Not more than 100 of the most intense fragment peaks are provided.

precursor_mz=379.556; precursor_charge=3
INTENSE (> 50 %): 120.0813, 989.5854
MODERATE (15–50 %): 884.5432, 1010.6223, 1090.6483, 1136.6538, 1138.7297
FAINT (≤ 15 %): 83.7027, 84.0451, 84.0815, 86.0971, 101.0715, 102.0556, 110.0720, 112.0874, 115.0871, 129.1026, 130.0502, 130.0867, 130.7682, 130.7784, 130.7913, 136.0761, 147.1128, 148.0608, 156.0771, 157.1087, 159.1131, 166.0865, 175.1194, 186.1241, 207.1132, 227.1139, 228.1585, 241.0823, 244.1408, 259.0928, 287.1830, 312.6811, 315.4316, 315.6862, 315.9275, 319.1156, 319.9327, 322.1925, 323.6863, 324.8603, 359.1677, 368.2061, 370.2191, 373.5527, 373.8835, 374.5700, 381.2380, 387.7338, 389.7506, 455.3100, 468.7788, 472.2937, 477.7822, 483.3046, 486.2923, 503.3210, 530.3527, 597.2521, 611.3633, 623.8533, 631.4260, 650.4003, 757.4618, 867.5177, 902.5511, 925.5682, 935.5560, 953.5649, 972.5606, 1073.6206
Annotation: 166.0865 [y1 +F], 650.4003 [y5], 389.7506 [y6 2+ +K], 244.1408 [b2 +SR], 359.1677 [b3 +D], 884.5432 [b7], 486.2923 [b8 2+ +S], 381.2380 [y6-NH3 2+], 227.1139 [b2-NH3], 867.5177 [b7-NH3], 953.5649 [b8-H2O], 477.7822 [b8-NH3 2+], 373.5527 [prec-H2O 3+], 373.8835 [prec-NH3 3+], 1136.6538 [prec], 84.0815 [Imm-K-NH3], 86.0971 [Imm-L/I], 112.0874 [Imm-R-NH3], 120.0813 [Imm-F]
Peptide call: SRDKLRKSF
Estimated confidence: high, 99%
Protein: Caveolae-associated protein 1 (CAVIN1, Q6NZI2)
Organism: Homo sapiens
Measured neutral mass: 1135.646 Da
Stretches of unproven order: S1-R2, L5-K7

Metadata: Sample source (organism): Homo sapiens. Sample conditions: material: ovarian tumor tissue; clinical group: high-grade serous ovarian carcinoma; extract: MHC class I immunoprecipitated peptides (W6/32). A protease was not used on the sample before the peptides were measured. Instrument: Q Exactive HF.